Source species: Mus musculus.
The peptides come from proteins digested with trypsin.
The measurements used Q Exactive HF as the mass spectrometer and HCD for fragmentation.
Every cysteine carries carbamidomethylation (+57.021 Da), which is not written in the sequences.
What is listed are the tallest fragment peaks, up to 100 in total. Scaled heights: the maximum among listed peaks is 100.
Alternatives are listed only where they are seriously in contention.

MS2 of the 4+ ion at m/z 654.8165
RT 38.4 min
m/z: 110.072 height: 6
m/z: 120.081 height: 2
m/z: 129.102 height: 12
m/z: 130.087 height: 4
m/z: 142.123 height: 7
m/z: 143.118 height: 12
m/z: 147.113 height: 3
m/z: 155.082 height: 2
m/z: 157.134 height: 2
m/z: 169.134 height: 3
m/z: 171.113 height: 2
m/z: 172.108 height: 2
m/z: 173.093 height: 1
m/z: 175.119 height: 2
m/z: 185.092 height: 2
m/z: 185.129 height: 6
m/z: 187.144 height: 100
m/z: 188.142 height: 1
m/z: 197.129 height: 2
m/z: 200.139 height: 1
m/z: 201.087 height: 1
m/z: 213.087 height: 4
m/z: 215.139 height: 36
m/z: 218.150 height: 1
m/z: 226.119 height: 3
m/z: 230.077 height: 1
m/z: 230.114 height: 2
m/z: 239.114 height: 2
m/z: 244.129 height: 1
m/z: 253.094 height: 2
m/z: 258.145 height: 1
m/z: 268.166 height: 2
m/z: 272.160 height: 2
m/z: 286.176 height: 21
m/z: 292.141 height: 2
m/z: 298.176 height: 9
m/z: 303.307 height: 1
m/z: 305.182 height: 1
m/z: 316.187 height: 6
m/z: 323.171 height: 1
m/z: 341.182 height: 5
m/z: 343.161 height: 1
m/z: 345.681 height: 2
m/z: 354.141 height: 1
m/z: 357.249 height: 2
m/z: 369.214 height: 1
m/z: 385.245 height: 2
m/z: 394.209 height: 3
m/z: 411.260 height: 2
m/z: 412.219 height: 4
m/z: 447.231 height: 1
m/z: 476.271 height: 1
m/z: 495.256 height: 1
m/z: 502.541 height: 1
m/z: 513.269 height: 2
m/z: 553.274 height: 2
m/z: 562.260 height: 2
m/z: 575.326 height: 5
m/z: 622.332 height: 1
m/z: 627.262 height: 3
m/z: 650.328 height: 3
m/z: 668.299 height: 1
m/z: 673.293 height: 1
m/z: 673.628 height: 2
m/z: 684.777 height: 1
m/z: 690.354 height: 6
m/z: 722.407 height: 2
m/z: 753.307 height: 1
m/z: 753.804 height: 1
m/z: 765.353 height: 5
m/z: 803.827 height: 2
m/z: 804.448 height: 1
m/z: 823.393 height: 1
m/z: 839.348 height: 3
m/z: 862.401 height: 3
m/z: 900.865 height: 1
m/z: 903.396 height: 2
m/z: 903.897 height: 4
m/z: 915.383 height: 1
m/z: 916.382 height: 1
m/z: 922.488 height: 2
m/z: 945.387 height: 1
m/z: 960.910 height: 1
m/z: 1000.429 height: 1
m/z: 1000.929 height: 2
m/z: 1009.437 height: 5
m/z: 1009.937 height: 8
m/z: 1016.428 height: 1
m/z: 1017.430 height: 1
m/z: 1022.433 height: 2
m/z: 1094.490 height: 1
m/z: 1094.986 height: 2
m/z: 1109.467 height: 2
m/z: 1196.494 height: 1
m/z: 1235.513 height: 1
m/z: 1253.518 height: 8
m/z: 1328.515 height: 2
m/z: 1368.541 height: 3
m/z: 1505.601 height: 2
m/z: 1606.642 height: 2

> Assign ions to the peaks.
187.144 -> a2, 215.139 -> b2, 286.176 -> internal TIA, 129.102 -> y1-H2O, 143.118 -> internal AV-CO, 298.176 -> b3-H2O, 1009.937 -> y19++ iso1, 1253.518 -> y12, 690.354 -> y6, 316.187 -> b3, 110.072 -> imm. H, 185.129 -> internal IA, 575.326 -> y5, 341.182 -> internal PDK, 1009.437 -> y19++, 903.897 -> y17++ iso1, 130.087 -> y1-NH3, 412.219 -> internal PDKA, 213.087 -> internal PD, 147.113 -> y1, 862.401 -> y8, 839.348 -> y16++, 1368.541 -> y13, 650.328 -> internal PDKATH, 627.262 -> y12++, 903.396 -> y17++, 673.628 -> y19+++ iso1, 1094.986 -> y21++ iso1, 157.134 -> internal IA-CO, 185.092 -> internal PD-CO, 1000.929 -> y19-NH3++, 239.114 -> internal TH, 513.269 -> internal PDKAT, 253.094 -> internal HD, 1109.467 -> y10, 345.681 -> y6++, 411.260 -> b4-H2O, 268.166 -> internal AVP, 803.827 -> y15++, 171.113 -> internal AV, 385.245 -> internal TIAV, 1022.433 -> y9, 1606.642 -> y15, 197.129 -> b2-H2O, 155.082 -> internal AT-H2O, 1505.601 -> y14, 753.804 -> y14++ iso1, 673.293 -> y19+++, 753.307 -> y14++, 1094.490 -> y21++, 1196.494 -> y11, 173.093 -> internal AT, 1235.513 -> y12-H2O, 960.910 -> y18++, 1000.429 -> y19-H2O++, 200.139 -> y2-H2O, 244.129 -> internal DK, 305.182 -> y3, 502.541 -> y14+++, 684.777 -> y13++, 218.150 -> y2, 354.141 -> internal THD

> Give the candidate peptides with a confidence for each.
TITIAVPDKATHDGSSCGDDRNSAK
Match confidence: 0.99

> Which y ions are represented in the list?
y1, y2, y3, y5, y6, y8, y9, y10, y11, y12, y13, y14, y15, y16, y17, y18, y19 and y21.